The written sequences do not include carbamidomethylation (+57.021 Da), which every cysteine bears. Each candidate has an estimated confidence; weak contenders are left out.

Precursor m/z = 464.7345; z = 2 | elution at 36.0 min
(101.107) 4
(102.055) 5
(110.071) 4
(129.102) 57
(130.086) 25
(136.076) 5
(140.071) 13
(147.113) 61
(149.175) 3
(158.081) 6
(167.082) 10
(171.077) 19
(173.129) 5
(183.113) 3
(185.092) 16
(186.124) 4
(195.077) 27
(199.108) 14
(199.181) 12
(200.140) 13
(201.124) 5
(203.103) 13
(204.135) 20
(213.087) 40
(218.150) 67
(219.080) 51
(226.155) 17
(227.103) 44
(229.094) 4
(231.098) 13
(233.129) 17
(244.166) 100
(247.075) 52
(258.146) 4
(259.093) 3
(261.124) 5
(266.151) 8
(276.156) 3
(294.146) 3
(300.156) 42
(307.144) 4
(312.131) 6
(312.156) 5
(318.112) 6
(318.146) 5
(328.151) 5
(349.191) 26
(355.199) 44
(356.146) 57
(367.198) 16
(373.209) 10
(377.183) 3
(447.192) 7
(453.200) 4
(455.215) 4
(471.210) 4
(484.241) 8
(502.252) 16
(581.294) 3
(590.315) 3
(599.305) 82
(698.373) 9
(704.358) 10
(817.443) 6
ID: ETVPEEPK (99%)
Bond coverage: 6 of 7
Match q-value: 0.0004
Protein: DAK2 domain fusion protein YloV (degV, D5REZ9)
Taxon: Fusobacterium nucleatum
Identified fragments: 147.11 is y1, 244.17 is y2, 373.21 is y3, 502.25 is y4, 599.31 is y5, 300.16 is y5++, 698.37 is y6, 231.10 is b2, 129.10 is y1-H2O, 130.09 is y1-NH3, 226.16 is y2-H2O, 355.20 is y3-H2O, 484.24 is y4-H2O, 581.29 is y5-H2O, 213.09 is b2-H2O, 312.16 is b3-H2O, 102.06 is a1, 203.10 is a2, 173.13 is internal TV-CO, 183.11 is internal TV-H2O, 199.11 is internal PE-CO, 201.12 is internal TV, 227.10 is internal PE, 259.09 is internal EE, 356.15 is internal PEE, 453.20 is internal PEEP, 455.22 is internal VPEE, 101.11 is imm(K)

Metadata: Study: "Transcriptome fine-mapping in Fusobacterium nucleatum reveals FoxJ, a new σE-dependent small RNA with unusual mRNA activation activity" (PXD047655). Material from Fusobacterium nucleatum subsp. nucleatum ATCC 23726 was analysed. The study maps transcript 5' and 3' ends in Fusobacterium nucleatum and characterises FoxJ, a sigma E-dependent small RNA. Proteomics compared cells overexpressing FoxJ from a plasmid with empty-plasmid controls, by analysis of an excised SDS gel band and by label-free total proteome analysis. Sample details: strain: ATCC 23726; material: cells; genome: NZ_CP028109.1. Protease used: trypsin. Instrument: Orbitrap Fusion, HCD.